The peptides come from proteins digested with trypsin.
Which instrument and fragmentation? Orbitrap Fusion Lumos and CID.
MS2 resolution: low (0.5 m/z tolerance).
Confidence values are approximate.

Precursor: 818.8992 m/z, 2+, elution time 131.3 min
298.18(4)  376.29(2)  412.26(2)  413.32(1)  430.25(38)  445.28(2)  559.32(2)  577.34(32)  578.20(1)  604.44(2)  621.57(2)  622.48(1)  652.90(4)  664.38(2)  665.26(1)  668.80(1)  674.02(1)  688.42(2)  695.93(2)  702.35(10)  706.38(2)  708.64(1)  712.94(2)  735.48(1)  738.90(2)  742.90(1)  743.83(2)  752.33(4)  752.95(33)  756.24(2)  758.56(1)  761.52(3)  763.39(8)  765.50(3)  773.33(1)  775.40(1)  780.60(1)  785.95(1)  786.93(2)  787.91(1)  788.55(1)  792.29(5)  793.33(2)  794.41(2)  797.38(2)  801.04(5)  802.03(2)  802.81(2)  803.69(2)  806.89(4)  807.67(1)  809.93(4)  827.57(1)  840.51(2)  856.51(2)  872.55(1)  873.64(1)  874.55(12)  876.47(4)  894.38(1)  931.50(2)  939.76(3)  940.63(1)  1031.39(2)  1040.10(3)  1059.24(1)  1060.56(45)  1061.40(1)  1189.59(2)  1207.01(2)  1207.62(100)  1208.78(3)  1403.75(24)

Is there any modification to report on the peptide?
Yes. Mods: a TMT 6/10/11-plex tag on the N-terminus.

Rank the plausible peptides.
(+229.16)-VDDDSLGEFPVTN 99%

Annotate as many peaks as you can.
412.26  y4-H2O
430.25  y4
577.34  y5
578.20  y5 isotope
761.52  b5
763.39  y7
809.93  p-H2O++
874.55  b6
876.47  y8
931.50  b7
1060.56  b8
1061.40  b8 isotope
1207.62  b9
1208.78  b9 isotope
1403.75  b11

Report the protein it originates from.
Zinc finger protein ubi-d4 (DPF2, Q92785), residues 138 to 150.

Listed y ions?
y4, y5, y7 and y8.